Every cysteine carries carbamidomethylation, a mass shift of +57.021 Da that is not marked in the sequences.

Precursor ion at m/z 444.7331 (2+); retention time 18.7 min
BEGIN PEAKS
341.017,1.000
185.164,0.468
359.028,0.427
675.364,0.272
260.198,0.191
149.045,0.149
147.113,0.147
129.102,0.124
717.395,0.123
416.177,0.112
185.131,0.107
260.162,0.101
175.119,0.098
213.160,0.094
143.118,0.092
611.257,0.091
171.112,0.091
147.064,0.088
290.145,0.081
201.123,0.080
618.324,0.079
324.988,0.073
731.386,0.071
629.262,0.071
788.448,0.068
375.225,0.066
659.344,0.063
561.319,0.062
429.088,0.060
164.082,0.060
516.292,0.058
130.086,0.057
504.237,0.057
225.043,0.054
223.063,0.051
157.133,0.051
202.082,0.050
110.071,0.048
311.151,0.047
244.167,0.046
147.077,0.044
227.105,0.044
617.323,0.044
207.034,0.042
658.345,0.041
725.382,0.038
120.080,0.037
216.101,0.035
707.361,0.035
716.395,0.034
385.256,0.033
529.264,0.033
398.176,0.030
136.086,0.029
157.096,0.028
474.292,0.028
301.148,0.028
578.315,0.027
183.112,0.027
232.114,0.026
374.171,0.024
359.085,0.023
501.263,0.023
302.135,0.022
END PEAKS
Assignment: (+26.02)-HFSSGSIK
Probability correct: 0.90
Other contenders: nothing close
Mods: an acetaldehyde adduct on the N-terminus | Calculated monoisotopic mass: 887.4501 Da | Matched intensity: 17% | Bonds covered: 5 of 7 | Order not fixed by the main ion series: S4-S6
Fragment assignments:
BEGIN PEAKS
341.017,1.000 (?)
185.164,0.468 (?)
359.028,0.427 (?)
675.364,0.272 (?)
260.198,0.191 (y2)
149.045,0.149 (?)
147.113,0.147 (y1)
129.102,0.124 (y1-H2O)
717.395,0.123 (?)
416.177,0.112 (?)
185.131,0.107 (?)
260.162,0.101 (?)
175.119,0.098 (?)
213.160,0.094 (?)
143.118,0.092 (?)
611.257,0.091 (b6-H2O)
171.112,0.091 (?)
147.064,0.088 (?)
290.145,0.081 (?)
201.123,0.080 (?)
618.324,0.079 (?)
324.988,0.073 (?)
731.386,0.071 (?)
629.262,0.071 (b6)
788.448,0.068 (?)
375.225,0.066 (?)
659.344,0.063 (?)
561.319,0.062 (?)
429.088,0.060 (?)
164.082,0.060 (b1)
516.292,0.058 (?)
130.086,0.057 (y1-NH3)
504.237,0.057 (?)
225.043,0.054 (?)
223.063,0.051 (?)
157.133,0.051 (?)
202.082,0.050 (?)
110.071,0.048 (H immonium)
311.151,0.047 (b2)
244.167,0.046 (?)
147.077,0.044 (?)
227.105,0.044 (?)
617.323,0.044 (?)
207.034,0.042 (?)
658.345,0.041 (?)
725.382,0.038 (y7)
120.080,0.037 (F immonium)
216.101,0.035 (?)
707.361,0.035 (?)
716.395,0.034 (?)
385.256,0.033 (?)
529.264,0.033 (?)
398.176,0.030 (b3)
136.086,0.029 (a1)
157.096,0.028 (?)
474.292,0.028 (?)
301.148,0.028 (?)
578.315,0.027 (y6)
183.112,0.027 (?)
232.114,0.026 (?)
374.171,0.024 (?)
359.085,0.023 (?)
501.263,0.023 (?)
302.135,0.022 (?)
END PEAKS

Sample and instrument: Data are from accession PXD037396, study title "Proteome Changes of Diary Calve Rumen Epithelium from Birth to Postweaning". Sampled organism(s): Bos taurus. Experimental condition: strain: Holstein; material: rumen epithelium. Proteolytic enzyme: trypsin. The measurements used Q Exactive HF as the mass spectrometer and HCD for fragmentation.